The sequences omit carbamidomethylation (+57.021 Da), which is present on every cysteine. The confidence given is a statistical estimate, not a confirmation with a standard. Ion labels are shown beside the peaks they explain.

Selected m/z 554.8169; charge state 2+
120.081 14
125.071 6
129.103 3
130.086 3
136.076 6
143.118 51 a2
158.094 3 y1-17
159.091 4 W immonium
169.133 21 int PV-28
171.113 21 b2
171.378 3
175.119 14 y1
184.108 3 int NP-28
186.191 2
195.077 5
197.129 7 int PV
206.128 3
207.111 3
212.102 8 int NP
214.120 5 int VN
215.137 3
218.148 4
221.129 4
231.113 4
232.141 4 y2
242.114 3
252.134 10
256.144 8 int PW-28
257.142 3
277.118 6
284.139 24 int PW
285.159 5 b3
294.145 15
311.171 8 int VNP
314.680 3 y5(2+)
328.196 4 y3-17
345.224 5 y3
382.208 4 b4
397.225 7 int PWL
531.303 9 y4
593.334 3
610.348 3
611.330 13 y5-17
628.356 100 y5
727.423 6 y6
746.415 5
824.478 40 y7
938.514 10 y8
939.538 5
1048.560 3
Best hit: AVNPVPWLGR (prob. 99%)
Precursor mass error: +0.3 ppm; Intensity explained: 76%; Cleavages seen: 8 of 9; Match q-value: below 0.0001; Protein: Exported peptidase (PMI3180, B4F136)

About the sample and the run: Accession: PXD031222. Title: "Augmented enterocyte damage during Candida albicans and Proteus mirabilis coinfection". The study covers Candida albicans and Proteus mirabilis HI4320. The sample: strain: HI4320; medium: KBM cell culture medium; treatment: none (unconditioned medium); time: 5 h. Protein cleavage by trypsin. Acquisition was done on Q Exactive HF.